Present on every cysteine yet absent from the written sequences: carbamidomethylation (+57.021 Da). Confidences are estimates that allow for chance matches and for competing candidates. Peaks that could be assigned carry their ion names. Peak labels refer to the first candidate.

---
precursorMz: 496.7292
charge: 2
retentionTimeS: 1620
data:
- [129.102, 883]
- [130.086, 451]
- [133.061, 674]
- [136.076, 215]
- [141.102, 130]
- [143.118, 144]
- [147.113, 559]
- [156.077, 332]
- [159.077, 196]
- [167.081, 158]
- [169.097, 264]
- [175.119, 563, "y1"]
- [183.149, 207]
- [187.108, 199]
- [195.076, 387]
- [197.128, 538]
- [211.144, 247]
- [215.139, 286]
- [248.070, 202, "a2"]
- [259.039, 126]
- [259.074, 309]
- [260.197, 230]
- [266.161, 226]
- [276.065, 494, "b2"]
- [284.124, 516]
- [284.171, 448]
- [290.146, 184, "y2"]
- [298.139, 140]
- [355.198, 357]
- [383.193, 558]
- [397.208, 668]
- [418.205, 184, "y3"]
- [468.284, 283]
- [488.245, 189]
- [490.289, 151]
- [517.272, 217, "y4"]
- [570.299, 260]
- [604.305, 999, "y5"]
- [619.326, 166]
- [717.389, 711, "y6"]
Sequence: DCISVQDR (almost certain, 99%)
Molecular formula: C38H65N13O16S
Precursor error: +4.6 ppm
Matched intensity: 25%
Bonds covered: 6 of 7
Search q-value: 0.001
Taxon: Homo sapiens
Neutral mass: 991.444 Da
Cleavage: one end was not made by the enzyme

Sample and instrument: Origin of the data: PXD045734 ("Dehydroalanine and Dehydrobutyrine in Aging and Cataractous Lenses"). Sampled organism(s): Homo sapiens. The sample: material: lens fiber cells; extract: urea-insoluble fraction; lens region: outer nucleus. Peptides were produced with trypsin as the protease. Acquired on Q Exactive with HCD.